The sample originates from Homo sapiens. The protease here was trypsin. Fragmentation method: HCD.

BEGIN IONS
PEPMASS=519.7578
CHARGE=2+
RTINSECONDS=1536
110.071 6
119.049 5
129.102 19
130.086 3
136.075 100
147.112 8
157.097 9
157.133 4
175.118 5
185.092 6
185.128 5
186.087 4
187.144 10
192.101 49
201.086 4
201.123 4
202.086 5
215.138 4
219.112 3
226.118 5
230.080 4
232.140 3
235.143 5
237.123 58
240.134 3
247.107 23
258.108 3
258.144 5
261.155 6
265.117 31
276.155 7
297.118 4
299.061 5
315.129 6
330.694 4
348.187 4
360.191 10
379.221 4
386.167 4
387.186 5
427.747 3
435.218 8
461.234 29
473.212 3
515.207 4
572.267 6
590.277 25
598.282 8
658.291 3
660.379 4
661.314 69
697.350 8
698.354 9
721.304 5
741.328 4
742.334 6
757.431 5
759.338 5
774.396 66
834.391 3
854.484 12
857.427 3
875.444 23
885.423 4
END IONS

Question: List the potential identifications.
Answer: YTIAEGQEK [0.99]

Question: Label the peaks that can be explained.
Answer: 129.10: y1-H2O, 130.09: y1-NH3, 136.08: immonium Y, 147.11: y1, 157.13: int IA-CO, 185.13: int IA, 186.09: int GQ, 187.14: int TI-CO, 201.09: int AE, 215.14: int TI, 237.12: a2, 247.11: b2-H2O, 258.11: int QE, 258.14: y2-H2O, 265.12: b2, 276.16: y2, 297.12: int EGQ-H2O, 315.13: int EGQ, 360.19: b3-H2O, 386.17: int AEGQ, 387.19: y3-NH3, 461.23: y4, 572.27: y5-H2O, 590.28: y5, 661.31: y6, 774.40: y7, 857.43: y8-H2O, 875.44: y8

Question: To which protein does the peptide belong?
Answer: Glutaminase kidney isoform, mitochondrial (GLS, O94925), residues 145 to 153.

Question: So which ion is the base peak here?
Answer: The peak at m/z 136.075 belongs to immonium Y, i.e. the immonium ion of tyrosine.

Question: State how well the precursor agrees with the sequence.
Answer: The calculated value is m/z 519.7587, and the resulting error is -1.8 ppm.